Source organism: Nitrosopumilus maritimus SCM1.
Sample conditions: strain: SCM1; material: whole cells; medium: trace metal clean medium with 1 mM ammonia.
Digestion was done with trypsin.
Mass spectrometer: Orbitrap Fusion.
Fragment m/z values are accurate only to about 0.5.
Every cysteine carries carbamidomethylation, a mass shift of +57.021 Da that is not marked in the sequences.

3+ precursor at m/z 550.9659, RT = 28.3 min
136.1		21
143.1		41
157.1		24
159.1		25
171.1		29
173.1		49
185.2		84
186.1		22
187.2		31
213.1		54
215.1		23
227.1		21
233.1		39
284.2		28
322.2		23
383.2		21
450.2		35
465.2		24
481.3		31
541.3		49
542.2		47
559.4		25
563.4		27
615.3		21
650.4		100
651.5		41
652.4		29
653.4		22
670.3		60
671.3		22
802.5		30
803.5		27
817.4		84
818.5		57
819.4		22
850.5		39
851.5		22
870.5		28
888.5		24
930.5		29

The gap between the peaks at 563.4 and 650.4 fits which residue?
The observed gap, 87.0, agrees with the residue mass of serine (S), 87.0.

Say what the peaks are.
y(4) = 450.2, y(5) +I = 563.4, y(6) +S = 650.4, y(8) +SI = 850.5, b(2) +SV = 187.2, b(5) +KDE = 559.4, b(8) +LES = 888.5, b(5)-H2O = 541.3, a(2) = 159.1, y(6) iso1 = 651.5, y(8) iso1 = 851.5

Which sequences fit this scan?
#1 SVKDELESISITTTK | 0.99

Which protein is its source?
L-aspartate dehydrogenase (nadX, A9A1F7), residues 134 to 148.